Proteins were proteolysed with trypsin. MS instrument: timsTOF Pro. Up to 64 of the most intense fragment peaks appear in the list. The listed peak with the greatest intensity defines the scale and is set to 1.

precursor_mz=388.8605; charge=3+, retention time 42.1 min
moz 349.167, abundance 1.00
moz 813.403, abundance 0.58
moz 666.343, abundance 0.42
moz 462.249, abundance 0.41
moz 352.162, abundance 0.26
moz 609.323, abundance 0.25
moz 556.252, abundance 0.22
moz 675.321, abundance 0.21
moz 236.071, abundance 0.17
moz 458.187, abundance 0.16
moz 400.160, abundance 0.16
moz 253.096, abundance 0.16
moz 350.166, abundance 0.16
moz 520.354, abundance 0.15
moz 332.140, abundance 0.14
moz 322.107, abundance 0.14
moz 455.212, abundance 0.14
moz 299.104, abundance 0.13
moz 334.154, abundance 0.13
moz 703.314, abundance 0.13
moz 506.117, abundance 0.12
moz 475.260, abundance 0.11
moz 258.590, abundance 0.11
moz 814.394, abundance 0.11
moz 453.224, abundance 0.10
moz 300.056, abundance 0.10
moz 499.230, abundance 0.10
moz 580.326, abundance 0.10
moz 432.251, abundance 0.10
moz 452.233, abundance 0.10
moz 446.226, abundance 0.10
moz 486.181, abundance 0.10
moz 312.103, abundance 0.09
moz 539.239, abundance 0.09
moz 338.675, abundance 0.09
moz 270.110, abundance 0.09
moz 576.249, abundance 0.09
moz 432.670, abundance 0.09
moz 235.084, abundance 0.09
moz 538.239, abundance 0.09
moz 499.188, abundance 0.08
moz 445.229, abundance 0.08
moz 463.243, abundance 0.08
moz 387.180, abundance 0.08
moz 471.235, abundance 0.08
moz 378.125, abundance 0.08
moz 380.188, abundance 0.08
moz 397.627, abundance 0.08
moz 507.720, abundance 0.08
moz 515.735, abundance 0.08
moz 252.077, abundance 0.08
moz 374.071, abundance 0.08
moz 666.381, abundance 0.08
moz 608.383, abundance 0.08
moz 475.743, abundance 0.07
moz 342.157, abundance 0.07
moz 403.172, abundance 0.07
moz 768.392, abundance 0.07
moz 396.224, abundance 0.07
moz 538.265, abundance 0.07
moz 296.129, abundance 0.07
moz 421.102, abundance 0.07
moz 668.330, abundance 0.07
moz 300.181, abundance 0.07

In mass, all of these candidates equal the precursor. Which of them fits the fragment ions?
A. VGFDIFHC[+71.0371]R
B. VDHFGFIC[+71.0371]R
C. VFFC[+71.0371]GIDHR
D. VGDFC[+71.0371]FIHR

B, that is, VDHFGFIC[+71.0371]R. Matching the b and y ions to the spectrum gives 1 for A, 10 for B, 0 for C and 0 for D.

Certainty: high, 99%
Explained peaks:
* 253.096 = DH internal
* 332.140 = y2-NH3
* 334.154 = b3-H2O
* 342.157 = HFG internal
* 349.167 = y2
* 352.162 = b3
* 400.160 = DHF internal
* 445.229 = y3-NH3
* 462.249 = y3
* 471.235 = a4
* 475.743 = y7++
* 499.230 = b4
* 538.239 = b5-H2O
* 556.252 = b5
* 609.323 = y4
* 666.343 = y5
* 675.321 = a6
* 703.314 = b6
* 813.403 = y6